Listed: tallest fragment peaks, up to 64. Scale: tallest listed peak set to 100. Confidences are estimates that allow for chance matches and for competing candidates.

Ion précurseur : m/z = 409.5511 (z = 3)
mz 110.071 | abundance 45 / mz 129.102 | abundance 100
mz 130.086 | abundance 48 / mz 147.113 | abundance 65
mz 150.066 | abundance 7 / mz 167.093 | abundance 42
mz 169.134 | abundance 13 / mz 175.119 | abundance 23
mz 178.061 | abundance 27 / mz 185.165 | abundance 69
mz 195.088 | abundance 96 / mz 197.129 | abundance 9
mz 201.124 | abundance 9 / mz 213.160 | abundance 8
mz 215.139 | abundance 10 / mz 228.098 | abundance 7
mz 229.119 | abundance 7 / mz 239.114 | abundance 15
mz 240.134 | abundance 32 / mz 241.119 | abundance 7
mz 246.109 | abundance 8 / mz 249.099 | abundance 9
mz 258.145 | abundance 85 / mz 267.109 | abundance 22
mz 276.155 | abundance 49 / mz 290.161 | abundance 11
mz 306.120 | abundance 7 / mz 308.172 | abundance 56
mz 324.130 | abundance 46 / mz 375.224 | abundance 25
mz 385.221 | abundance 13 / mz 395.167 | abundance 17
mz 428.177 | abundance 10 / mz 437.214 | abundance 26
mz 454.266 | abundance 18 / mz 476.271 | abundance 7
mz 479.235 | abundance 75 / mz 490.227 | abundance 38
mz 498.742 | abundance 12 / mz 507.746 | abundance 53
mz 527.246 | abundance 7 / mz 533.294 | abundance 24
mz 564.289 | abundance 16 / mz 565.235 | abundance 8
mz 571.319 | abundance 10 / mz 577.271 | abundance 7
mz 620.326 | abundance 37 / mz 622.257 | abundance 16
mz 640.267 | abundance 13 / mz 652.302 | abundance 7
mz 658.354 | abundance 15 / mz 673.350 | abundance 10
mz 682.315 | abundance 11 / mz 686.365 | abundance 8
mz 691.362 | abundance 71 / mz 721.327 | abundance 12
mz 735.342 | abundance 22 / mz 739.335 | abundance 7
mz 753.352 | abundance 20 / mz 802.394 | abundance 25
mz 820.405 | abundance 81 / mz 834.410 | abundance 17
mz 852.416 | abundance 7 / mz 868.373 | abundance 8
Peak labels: [(147.11, "y1+ +K"), (276.16, "y2+ +E"), (375.22, "y3+ +V"), (476.27, "y4+ +T"), (533.29, "y5+ +G"), (620.33, "y6+ +S"), (691.36, "y7+ +A"), (820.41, "y8+ +E"), (479.24, "y9++ +H"), (507.75, "y10++ +G"), (564.29, "y11++ +L"), (213.16, "b2+ +VL"), (852.42, "b9+"), (129.10, "y1-H2O+"), (130.09, "y1-NH3+"), (258.15, "y2-H2O+"), (673.35, "y7-H2O+"), (802.39, "y8-H2O+"), (498.74, "y10-H2O++"), (834.41, "b9-H2O+"), (185.17, "a2+"), (167.09, "int. GH-CO"), (195.09, "int. GH"), (201.12, "int. TV"), (228.10, "int. SGT-H2O"), (229.12, "int. VE"), (239.11, "int. HE-CO"), (246.11, "int. SGT"), (249.10, "int. HE-H2O"), (267.11, "int. HE"), (306.12, "int. GHE-H2O"), (308.17, "int. LGH"), (324.13, "int. GHE"), (395.17, "int. GHEA"), (437.21, "int. LGHE"), (110.07, "Imm-H")]
First choice: VLGHEASGTVEK 0.99
Elemental formula: C52H87N15O19
Calculated mass: 1225.6303 Da
Mass error: +1.0 ppm
Cleavages seen: 11 of 11
Protein: Sorbitol dehydrogenase (SORD, Q00796)
Location: 67-78

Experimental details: Sample species: Homo sapiens. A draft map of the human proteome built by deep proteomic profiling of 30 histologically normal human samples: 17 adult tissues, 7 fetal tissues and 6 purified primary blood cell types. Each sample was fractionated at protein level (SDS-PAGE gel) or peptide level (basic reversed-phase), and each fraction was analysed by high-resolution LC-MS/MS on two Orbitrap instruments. Conditions of this sample: clinical group: histologically normal; time: adult; material: prostate; extract: basic reversed-phase peptide fractionation; method: basic reversed-phase fractionation, LTQ Orbitrap Elite; fraction: 21. Dissociation method: HCD.